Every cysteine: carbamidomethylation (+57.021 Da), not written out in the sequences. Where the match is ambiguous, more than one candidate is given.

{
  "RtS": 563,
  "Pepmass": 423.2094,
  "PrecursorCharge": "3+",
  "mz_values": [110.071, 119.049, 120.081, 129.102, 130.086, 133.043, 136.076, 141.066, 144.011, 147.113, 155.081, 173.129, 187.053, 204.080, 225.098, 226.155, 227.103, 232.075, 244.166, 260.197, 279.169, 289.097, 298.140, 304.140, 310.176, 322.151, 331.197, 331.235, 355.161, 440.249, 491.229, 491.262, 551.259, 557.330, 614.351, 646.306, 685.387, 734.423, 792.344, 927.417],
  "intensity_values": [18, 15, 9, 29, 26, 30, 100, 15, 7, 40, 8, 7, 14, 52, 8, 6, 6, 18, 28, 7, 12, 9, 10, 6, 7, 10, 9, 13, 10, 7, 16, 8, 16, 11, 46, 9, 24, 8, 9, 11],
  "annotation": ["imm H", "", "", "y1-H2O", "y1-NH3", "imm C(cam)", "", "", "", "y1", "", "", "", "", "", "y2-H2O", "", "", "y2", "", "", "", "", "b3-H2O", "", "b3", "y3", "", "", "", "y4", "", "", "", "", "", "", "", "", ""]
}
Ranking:
1. PSHVNELCSPK (99%)
Modified residues: only the fixed ones
Chemical formula: C53H86N16O18S
Monoisotopic mass: 1266.6027 Da
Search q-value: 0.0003
Measured neutral mass: 1266.606 Da
Stretches of unproven order: P1-H3, V4-L7

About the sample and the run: Digestion protease: trypsin. Spectra from Q Exactive.